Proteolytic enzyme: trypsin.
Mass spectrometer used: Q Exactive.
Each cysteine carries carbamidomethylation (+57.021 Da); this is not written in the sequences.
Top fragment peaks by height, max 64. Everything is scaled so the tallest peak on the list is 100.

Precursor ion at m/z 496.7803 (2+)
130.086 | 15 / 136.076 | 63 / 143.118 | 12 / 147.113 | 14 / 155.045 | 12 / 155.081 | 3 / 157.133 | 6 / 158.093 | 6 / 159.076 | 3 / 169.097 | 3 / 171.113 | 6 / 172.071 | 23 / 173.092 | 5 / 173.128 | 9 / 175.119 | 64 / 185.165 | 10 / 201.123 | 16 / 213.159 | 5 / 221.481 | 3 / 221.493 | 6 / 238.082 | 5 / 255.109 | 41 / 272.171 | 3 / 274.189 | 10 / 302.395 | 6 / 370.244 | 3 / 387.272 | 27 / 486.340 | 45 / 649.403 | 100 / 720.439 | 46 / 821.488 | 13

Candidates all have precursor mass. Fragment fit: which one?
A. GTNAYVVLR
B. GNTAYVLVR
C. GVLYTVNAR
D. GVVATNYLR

The answer is B. Matched b and y ion counts: 6 for A, 8 for B, 1 for C and 1 for D.

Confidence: 0.99
Fragment matches:
136.076	immonium Y
155.045	b2-NH3
155.081	int TA-H2O
158.093	y1-NH3
172.071	b2
173.092	int TA
175.119	y1
185.165	int VL-CO
213.159	int VL
255.109	b3-H2O
274.189	y2
370.244	y3-NH3
387.272	y3
486.340	y4
649.403	y5
720.439	y6
821.488	y7